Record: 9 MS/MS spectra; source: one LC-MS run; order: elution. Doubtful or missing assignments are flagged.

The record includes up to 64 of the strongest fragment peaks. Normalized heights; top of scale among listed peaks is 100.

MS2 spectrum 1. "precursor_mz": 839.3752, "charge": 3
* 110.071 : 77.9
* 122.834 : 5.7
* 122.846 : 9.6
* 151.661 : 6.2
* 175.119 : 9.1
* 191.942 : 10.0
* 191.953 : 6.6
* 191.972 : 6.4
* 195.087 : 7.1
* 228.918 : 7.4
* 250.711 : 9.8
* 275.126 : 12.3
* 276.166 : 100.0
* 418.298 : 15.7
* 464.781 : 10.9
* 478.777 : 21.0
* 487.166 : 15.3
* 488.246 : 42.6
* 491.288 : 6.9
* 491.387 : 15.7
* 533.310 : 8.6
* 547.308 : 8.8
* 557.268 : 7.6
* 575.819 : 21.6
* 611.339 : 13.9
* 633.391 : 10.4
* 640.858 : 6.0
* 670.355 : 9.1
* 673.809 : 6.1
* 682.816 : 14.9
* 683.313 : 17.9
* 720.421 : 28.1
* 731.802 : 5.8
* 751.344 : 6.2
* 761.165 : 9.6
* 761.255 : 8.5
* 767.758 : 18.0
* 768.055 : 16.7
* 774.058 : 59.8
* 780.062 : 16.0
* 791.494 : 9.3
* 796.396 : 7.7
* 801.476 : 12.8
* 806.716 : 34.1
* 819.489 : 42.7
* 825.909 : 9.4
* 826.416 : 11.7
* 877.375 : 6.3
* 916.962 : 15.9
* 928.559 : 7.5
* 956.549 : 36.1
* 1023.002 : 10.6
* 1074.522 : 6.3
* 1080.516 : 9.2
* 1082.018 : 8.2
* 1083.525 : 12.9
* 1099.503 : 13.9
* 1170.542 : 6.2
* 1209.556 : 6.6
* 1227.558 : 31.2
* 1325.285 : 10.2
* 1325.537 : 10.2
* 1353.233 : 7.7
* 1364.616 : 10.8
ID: [TMTpro]-LSQSVHHGASSEGS[Phospho]LS[Phospho]PDTR
Certainty: 80%
Other contenders: [TMTpro]-LSQSVHHGASS[Phospho]EGSLS[Phospho]PDTR [10%]; [TMTpro]-LSQSVHHGAS[Phospho]SEGSLS[Phospho]PDTR [5%]
Peak identities (best match):
mz,ion
110.071,imm(H)
175.119,y1+
195.087,HG internal
275.126,HH internal
276.166,y2+
418.298,b1+
478.777,b6++
488.246,y4+
547.308,b7++
557.268,y5-H3PO4+
575.819,b8++
611.339,b9++
633.391,b3+
670.355,y6-H3PO4+
720.421,b4+
731.802,y14-H3PO4++
791.494,a5+
801.476,b5-H2O+
806.716,prec-H3PO4+++
819.489,b5+
825.909,b14-H3PO4++
826.416,b14-H3PO4++ M+1
928.559,a6+
956.549,b6+
1325.537,y13-H3PO4+

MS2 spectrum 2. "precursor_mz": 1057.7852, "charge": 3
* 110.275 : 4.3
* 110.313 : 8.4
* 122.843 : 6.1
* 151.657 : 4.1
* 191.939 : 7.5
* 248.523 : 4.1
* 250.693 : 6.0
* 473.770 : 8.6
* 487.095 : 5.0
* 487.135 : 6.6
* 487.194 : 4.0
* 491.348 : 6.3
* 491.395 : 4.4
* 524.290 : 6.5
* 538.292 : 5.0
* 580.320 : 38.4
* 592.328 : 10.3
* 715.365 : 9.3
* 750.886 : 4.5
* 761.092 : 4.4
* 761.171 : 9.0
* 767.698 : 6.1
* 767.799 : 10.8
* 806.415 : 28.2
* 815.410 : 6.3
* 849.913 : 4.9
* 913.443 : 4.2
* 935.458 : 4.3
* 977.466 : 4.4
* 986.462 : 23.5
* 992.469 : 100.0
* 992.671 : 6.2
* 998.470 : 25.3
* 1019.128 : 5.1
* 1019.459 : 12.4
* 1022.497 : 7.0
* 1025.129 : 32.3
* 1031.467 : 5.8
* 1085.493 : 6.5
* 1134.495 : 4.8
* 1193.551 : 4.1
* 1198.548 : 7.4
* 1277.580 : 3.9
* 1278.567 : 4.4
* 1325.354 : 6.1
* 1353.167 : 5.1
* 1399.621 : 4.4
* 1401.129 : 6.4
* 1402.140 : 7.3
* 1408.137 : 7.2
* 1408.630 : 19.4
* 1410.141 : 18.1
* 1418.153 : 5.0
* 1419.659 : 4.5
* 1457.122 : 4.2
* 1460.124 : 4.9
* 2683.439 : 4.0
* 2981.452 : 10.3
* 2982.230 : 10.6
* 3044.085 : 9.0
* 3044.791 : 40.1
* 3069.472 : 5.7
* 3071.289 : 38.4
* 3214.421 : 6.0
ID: [TMTpro]-SAEPTREPGAEAES[Phospho]GS[Phospho]ESEPEPGPGPR
Certainty: 50%
Other contenders: [TMTpro]-SAEPTREPGAEAES[Phospho]GSES[Phospho]EPEPGPGPR [40%]
Peak identities (best match):
mz,ion
473.770,b6++
538.292,b7++
580.320,y6+
592.328,b3+
715.365,b11++
750.886,b12++
806.415,y8+
815.410,b13++
849.913,b14-H3PO4++
935.458,y9+
1022.497,y10+
1025.129,prec-H3PO4+++
1134.495,y11-NH3+
1277.580,y13-H3PO4+

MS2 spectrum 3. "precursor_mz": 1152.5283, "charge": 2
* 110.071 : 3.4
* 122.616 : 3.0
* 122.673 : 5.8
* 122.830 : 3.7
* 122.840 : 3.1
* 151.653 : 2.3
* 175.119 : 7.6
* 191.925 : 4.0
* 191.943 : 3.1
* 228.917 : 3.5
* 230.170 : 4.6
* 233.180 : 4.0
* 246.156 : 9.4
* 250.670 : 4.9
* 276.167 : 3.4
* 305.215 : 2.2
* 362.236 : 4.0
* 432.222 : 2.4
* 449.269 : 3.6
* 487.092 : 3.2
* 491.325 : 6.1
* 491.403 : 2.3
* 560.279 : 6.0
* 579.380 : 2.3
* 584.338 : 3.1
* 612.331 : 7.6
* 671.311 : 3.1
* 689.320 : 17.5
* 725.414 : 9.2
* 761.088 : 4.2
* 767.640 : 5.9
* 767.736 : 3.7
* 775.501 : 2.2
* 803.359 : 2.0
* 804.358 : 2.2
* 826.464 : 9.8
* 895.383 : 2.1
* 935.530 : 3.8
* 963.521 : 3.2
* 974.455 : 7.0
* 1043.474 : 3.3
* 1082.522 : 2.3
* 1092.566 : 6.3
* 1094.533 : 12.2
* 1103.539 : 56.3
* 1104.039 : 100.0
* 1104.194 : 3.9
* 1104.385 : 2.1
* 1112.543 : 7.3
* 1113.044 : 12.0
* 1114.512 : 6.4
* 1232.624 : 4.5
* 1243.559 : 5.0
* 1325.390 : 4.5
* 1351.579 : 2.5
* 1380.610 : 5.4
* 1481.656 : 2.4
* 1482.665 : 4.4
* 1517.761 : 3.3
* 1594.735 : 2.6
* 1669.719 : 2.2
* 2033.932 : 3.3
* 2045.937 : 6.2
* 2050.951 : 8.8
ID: [TMTpro]-GSYLTHEAS[Phospho]GLDEQGEAR
Certainty: 99%
Other contenders: nothing close
Peak identities:
mz,ion
110.071,imm(H)
175.119,y1+
246.156,y2+
305.215,intact tag
362.236,b1+
432.222,y4+
449.269,b2+
560.279,y5+
584.338,a3+
612.331,b3+
671.311,y6-H2O+
689.320,y6+
725.414,b4+
826.464,b5+
935.530,a6+
963.521,b6+
974.455,y9+
1043.474,y10-H3PO4+
1092.566,b7+
1103.539,prec-H3PO4++
1104.039,prec-H3PO4++ M+1
1114.512,y11-H3PO4+
1232.624,b9-H3PO4+
1243.559,y12-H3PO4+
1380.610,y13-H3PO4+
1481.656,y14-H3PO4+
1517.761,b12-H3PO4+
1594.735,y15-H3PO4+

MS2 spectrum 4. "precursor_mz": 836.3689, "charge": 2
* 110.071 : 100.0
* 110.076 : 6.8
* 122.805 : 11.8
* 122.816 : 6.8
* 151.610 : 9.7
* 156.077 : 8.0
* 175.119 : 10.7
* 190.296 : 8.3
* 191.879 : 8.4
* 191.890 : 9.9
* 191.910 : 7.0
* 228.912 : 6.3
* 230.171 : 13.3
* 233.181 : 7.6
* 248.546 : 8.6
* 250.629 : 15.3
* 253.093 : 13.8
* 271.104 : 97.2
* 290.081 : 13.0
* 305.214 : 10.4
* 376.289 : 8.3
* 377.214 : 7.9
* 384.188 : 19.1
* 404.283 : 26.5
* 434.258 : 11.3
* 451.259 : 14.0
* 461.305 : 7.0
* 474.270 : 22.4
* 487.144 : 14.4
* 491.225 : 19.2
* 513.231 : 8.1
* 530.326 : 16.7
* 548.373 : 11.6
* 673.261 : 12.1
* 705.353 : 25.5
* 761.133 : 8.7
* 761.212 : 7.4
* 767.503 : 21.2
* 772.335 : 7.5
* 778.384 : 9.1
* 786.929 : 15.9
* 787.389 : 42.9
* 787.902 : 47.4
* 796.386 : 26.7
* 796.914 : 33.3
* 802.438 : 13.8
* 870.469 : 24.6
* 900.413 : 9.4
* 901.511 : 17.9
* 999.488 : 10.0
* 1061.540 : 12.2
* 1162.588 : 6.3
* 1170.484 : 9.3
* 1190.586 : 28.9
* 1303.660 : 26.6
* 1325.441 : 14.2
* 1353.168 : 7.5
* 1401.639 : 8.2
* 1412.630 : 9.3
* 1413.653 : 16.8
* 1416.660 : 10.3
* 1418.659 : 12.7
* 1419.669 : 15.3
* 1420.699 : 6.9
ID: [TMTpro]-VGS[Phospho]GTNVC[Carbamidomethyl]ELHD
Certainty: 95%
Other contenders: nothing close
Peak identities:
mz,ion
110.071,imm(H)
253.093,y2-H2O+
271.104,y2+
290.081,C[Carbamidomethyl]E internal
305.214,intact tag
376.289,a1+
384.188,y3+
404.283,b1+
461.305,b2+
513.231,y4+
530.326,b3-H3PO4+
673.261,y5+
772.335,y6+
787.389,prec-H3PO4++
802.438,b6-H3PO4+
900.413,b6+
901.511,b7-H3PO4+
999.488,b7+
1061.540,b8-H3PO4+
1170.484,y11-H3PO4+
1190.586,b9-H3PO4+
1303.660,b10-H3PO4+
1401.639,b10+

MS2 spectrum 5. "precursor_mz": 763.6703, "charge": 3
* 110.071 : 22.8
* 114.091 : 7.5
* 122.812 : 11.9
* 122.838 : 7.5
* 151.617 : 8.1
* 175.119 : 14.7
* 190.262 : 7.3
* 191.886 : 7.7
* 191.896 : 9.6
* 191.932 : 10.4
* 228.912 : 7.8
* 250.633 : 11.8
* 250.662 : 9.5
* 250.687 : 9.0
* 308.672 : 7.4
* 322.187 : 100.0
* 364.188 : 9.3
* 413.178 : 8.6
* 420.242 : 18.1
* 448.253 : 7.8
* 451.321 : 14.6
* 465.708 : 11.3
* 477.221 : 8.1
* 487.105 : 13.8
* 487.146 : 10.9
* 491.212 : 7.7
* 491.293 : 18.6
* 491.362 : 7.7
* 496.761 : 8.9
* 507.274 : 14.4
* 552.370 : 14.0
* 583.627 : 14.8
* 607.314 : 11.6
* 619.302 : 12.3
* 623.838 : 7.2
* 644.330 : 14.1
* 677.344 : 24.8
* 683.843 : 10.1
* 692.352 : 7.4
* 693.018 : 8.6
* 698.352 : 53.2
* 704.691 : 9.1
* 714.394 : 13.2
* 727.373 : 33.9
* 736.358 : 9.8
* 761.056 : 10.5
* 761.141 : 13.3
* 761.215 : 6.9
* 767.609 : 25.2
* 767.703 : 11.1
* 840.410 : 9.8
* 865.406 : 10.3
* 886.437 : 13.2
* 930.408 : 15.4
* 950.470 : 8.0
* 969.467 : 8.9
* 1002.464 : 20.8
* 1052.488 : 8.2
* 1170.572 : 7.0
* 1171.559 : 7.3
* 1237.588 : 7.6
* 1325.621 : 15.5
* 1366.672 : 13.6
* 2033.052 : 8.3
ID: [TMTpro]-DSHT[Phospho]PVS[Phospho]VHEEIGDFR
Certainty: 99%
Other contenders: nothing close
Peak identities:
mz,ion
110.071,imm(H)
175.119,y1+
322.187,y2+
364.188,b4-H3PO4++
413.178,b4++
420.242,b1+
507.274,b2+
607.314,y5+
644.330,b3+
683.843,y12-H3PO4++
727.373,b4-H3PO4+
736.358,y6+
865.406,y7+
1002.464,y8+
1366.672,y12-H3PO4+

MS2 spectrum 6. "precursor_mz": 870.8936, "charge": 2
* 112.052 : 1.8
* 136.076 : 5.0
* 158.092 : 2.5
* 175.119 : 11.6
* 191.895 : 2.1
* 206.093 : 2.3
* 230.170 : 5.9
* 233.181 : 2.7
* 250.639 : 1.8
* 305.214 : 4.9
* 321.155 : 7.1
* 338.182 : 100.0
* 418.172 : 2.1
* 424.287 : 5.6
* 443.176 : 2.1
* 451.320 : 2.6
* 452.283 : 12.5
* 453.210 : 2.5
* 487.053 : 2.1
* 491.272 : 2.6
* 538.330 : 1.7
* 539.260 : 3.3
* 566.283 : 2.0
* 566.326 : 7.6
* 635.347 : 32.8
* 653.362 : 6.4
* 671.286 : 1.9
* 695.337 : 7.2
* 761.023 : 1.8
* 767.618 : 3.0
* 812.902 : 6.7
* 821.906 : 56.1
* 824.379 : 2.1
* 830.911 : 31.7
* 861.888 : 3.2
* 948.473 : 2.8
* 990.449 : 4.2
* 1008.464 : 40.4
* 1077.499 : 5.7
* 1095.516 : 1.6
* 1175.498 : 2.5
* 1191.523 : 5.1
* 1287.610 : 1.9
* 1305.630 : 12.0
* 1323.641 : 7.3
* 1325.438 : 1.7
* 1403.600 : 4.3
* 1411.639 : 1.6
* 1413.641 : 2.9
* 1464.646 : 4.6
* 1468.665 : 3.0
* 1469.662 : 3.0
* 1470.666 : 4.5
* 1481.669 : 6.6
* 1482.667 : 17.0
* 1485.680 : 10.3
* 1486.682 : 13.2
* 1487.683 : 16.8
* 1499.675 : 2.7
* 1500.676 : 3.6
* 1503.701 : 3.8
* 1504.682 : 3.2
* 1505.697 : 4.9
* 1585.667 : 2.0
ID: [TMTpro]-FNS[Phospho]PSEELDYR
Certainty: 95%
Other contenders: nothing close
Peak identities:
mz,ion
136.076,imm(Y)
158.092,y1-NH3+
175.119,y1+
305.214,intact tag
321.155,y2-NH3+
338.182,y2+
424.287,a1+
443.176,PSEE internal
452.283,b1+
453.210,y3+
538.330,a2+
566.326,b2+
635.347,b3-H3PO4+
671.286,PSEELD internal
695.337,y5+
821.906,prec-H3PO4++
824.379,y6+
861.888,prec-H2O++
948.473,b6-H3PO4+
990.449,y8-H2O+
1008.464,y8+
1175.498,b7+
1191.523,y10-H3PO4+
1305.630,b9-H3PO4+
1403.600,b9+

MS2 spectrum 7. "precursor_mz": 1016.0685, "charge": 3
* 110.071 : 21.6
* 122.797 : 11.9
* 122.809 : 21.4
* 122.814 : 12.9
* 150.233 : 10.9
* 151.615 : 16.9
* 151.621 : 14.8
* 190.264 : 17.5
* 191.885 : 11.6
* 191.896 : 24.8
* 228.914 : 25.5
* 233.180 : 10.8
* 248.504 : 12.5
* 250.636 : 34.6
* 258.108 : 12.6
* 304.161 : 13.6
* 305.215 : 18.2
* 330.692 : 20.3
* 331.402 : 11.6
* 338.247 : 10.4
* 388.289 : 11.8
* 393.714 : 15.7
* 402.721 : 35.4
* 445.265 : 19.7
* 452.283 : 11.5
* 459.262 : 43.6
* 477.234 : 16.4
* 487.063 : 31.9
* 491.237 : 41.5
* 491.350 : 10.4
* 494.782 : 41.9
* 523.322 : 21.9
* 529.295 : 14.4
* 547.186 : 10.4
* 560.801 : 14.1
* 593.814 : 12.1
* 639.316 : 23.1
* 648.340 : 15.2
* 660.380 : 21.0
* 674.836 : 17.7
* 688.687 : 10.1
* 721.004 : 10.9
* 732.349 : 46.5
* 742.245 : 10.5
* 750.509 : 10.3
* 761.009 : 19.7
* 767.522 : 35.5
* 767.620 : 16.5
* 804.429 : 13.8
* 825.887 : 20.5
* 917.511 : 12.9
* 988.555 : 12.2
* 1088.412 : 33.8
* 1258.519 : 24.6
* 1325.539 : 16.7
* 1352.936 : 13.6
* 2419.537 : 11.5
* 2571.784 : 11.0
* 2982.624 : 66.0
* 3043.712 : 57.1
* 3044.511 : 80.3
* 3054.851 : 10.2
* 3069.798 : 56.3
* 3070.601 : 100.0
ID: [TMTpro]-FAHSGLAC[Carbamidomethyl]EADEGLGEEEDS[Phospho]SS[Phospho]ER
Certainty: 40%
Other contenders: [TMTpro]-FAHSGLAC[Carbamidomethyl]EADEGLGEEEDSS[Phospho]S[Phospho]ER [30%]; [TMTpro]-FAHSGLAC[Carbamidomethyl]EADEGLGEEEDS[Phospho]S[Phospho]SER [20%]
Peak identities (best match):
mz,ion
110.071,imm(H)
304.161,y2+
305.215,intact tag
330.692,b3++
393.714,b5-H2O++
402.721,b5++
452.283,b1+
459.262,b6++
494.782,b7++
523.322,b2+
639.316,b9++
660.380,b3+
674.836,b10++
732.349,b11++
742.245,y6-H3PO4+
804.429,b5+
917.511,b6+
988.555,b7+

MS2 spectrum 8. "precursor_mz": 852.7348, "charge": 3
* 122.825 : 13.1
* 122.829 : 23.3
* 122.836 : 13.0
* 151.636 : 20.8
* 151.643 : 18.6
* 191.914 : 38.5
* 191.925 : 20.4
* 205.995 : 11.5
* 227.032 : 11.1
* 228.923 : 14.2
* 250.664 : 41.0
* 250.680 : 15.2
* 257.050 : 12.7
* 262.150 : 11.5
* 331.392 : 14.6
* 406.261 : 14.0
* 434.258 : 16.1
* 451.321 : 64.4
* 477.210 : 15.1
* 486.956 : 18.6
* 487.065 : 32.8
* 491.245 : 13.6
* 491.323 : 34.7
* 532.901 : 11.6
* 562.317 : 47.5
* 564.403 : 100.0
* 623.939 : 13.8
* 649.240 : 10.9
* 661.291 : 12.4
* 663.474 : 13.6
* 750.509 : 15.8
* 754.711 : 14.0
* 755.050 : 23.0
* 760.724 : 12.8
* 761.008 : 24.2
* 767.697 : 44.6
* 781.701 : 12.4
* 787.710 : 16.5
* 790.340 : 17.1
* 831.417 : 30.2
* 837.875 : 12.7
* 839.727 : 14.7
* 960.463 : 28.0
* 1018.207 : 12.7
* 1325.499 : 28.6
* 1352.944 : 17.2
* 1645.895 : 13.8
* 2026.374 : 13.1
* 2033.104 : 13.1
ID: [TMTpro]-EQPGDEYS[Phospho]EEEESVLK[TMTpro]
Certainty: 85%
Other contenders: [TMTpro]-EQPGDEY[Phospho]SEEEESVLK[TMTpro] [10%]
Peak identities (best match):
mz,ion
406.261,a1+
434.258,b1+
451.321,y1+
562.317,b2+
564.403,y2+
663.474,y3+
750.509,y4+
831.417,b5+
960.463,b6+

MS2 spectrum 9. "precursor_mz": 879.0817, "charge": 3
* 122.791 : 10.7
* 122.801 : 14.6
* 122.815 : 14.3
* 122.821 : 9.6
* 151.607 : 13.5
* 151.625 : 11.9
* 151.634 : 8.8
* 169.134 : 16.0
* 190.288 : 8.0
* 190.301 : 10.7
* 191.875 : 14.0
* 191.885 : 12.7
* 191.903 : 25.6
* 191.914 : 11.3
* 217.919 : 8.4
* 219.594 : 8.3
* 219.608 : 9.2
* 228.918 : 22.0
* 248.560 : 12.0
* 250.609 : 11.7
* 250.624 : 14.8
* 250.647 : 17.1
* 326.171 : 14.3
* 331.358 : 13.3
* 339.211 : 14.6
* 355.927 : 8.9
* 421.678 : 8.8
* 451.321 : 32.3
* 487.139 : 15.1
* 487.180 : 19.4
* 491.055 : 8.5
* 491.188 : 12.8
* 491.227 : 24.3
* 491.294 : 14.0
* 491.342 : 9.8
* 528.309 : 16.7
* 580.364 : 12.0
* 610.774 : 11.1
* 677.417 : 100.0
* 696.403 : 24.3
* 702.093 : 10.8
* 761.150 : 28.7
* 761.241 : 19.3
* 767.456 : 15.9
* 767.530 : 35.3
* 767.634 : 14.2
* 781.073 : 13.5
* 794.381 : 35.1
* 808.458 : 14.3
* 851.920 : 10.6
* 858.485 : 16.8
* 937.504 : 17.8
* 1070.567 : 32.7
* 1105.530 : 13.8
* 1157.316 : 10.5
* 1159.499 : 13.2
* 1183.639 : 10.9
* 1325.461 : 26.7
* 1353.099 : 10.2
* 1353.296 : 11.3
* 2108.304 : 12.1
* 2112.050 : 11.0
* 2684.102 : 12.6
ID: [TMTpro]-GPS[Phospho]PAPVDTES[Phospho]PVEMPEK[TMTpro]
Certainty: 85%
Other contenders: [TMTpro]-GPS[Phospho]PAPVDT[Phospho]ESPVEMPEK[TMTpro] [5%]
Peak identities (best match):
mz,ion
326.171,PVE internal
339.211,y3++
451.321,y1+
528.309,b3-H3PO4+
580.364,y2+
677.417,y3+
696.403,b5-H3PO4+
794.381,b5+
808.458,y4+
937.504,y5+
1105.530,b8+

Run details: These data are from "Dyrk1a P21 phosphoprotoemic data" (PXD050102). Source species: Mus musculus. Conditions of this sample: material: whole brain; time: postnatal day 21; extract: phosphopeptide immunoaffinity enrichment. Enzyme used for proteolysis: trypsin. Data were collected with HCD fragmentation on Orbitrap Fusion.